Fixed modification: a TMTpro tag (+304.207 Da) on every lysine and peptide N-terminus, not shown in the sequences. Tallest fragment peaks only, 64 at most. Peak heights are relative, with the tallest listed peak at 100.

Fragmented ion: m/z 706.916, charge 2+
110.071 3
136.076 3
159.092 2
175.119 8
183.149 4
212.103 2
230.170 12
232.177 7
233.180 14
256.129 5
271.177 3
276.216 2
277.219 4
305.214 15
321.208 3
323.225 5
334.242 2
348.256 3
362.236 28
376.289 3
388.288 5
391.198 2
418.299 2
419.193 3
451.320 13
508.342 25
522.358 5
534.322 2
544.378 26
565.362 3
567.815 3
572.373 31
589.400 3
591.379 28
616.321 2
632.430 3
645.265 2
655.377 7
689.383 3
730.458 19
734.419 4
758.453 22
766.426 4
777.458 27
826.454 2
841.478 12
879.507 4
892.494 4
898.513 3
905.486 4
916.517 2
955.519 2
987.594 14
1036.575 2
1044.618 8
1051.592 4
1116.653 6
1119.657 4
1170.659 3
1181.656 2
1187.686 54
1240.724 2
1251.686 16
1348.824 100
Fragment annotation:
y1	451.320
y2	508.342
y3	655.377
y6	1051.592
b1	362.236
b3	572.373
b4	758.453
b5	905.486
y3-CH4SO	591.379
y4-CH4SO	777.458
y6-CH4SO	987.594
b6-CH4SO	898.513
a1	334.242
a3	544.378
a4	730.458
imm W	159.092
tag ion	305.214
Rank 1: GPIWM(+15.99)GK [98%]
Mods: oxidation on M5 | Calculated mass: 1411.8143 Da | Intensity explained: 44% | Backbone bonds with an ion: 5 of 6 | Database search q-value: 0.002 | Observed mass: 1411.817 Da | Order not fixed by the main ion series: P2-I3

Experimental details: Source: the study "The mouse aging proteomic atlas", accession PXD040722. The sample comes from Mus musculus. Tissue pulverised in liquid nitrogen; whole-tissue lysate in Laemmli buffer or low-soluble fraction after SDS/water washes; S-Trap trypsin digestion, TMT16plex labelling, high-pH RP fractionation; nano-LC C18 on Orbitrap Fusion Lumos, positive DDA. Sample details: strain: C57BL/6J; genotype: wild type; mixed in run: ages 6, 15, 24 and 30 months. Protease for the digest: trypsin. The data come from Orbitrap Fusion Lumos.